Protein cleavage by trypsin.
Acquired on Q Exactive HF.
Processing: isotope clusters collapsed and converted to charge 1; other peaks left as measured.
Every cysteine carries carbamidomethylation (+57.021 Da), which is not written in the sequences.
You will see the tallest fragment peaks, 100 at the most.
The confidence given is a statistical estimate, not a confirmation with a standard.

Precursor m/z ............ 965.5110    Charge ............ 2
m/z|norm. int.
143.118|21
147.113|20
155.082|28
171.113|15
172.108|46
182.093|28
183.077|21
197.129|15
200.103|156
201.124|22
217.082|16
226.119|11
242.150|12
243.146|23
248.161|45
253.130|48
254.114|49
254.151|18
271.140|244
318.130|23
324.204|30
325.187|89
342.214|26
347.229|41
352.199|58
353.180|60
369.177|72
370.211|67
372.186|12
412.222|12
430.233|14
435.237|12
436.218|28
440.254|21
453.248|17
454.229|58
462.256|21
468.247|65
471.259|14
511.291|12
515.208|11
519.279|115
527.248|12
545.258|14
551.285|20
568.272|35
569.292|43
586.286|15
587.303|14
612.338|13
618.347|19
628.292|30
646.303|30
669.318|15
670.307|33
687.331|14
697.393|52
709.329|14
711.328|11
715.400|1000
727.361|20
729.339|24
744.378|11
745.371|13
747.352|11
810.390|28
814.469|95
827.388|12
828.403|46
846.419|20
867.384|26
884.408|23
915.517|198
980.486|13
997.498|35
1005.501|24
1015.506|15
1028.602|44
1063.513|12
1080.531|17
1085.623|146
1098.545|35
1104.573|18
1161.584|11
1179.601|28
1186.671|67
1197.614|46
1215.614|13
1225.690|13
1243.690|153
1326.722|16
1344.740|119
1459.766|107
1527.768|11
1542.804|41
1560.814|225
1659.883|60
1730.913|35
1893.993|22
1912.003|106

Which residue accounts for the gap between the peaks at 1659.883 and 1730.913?
A gap of 71.030 fits alanine (A), residue mass 71.037.

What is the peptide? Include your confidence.
QAAVTDTGTGITVPVGDVTK [near certain]

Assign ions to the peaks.
143.118 -> int. AV-CO; 147.113 -> y1; 171.113 -> int. AV; 172.108 -> a2; 182.093 -> b2-H2O; 183.077 -> b2-NH3; 197.129 -> int. VP; 200.103 -> b2; 201.124 -> int. VT; 217.082 -> int. TD; 242.150 -> int. AAV; 243.146 -> a3; 248.161 -> y2; 253.130 -> b3-H2O; 254.114 -> b3-NH3; 254.151 -> int. PVG; 271.140 -> b3; 318.130 -> int. TDT; 342.214 -> a4; 347.229 -> y3; 352.199 -> b4-H2O; 353.180 -> b4-NH3; 369.177 -> int. PVGD; 370.211 -> b4; 453.248 -> b5-H2O; 454.229 -> b5-NH3; 462.256 -> y4; 468.247 -> int. PVGDV; 471.259 -> b5; 519.279 -> y5; 568.272 -> b6-H2O; 569.292 -> int. PVGDVT; 586.286 -> b6; 618.347 -> y6; 669.318 -> b7-H2O; 670.307 -> b7-NH3; 687.331 -> b7; 697.393 -> y7-H2O; 715.400 -> y7; 814.469 -> y8; 827.388 -> b9-H2O; 884.408 -> b10-H2O; 915.517 -> y9; 997.498 -> b11-H2O; 1015.506 -> b11; 1028.602 -> y10; 1085.623 -> y11; 1098.545 -> b12-H2O; 1186.671 -> y12; 1197.614 -> b13-H2O; 1215.614 -> b13; 1225.690 -> y13-H2O; 1243.690 -> y13; 1326.722 -> y14-H2O; 1344.740 -> y14; 1459.766 -> y15; 1542.804 -> y16-H2O; 1560.814 -> y16; 1659.883 -> y17; 1730.913 -> y18